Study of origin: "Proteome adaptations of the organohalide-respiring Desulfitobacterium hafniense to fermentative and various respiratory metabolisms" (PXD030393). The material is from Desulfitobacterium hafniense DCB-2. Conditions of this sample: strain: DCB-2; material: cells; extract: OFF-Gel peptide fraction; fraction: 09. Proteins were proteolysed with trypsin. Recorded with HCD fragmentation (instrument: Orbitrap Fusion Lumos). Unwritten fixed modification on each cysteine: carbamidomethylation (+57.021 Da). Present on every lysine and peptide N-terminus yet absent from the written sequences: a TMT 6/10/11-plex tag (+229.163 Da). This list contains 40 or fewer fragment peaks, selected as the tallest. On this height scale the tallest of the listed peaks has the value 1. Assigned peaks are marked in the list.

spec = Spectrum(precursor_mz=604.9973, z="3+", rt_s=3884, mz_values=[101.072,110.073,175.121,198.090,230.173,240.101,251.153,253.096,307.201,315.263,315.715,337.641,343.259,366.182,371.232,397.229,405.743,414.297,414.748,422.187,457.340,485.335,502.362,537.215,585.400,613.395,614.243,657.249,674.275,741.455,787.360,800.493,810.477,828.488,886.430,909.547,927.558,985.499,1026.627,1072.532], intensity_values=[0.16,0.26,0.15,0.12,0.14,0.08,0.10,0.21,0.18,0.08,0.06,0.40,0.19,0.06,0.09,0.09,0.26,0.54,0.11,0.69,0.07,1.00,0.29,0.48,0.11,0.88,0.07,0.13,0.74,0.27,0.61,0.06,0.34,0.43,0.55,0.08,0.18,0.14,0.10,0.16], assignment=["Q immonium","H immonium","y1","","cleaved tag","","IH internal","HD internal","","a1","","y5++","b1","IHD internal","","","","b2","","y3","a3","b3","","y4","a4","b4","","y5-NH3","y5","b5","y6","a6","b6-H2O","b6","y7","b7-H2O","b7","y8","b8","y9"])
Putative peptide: IAAQQSVVIHDSCR 99%
Modified residues: only the fixed ones
Chemical formula: C73[13C]4H130N23[15N]O24S
Theoretical neutral mass: 1811.9515 Da
Explained intensity: 87%
Bonds covered: 12 of 13
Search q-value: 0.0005
From protein: Cysteine-rich domain-containing protein (Dhaf_2911, B8FYL1)
Position in protein: 224-237
Residues the ladder does not order: S12-C13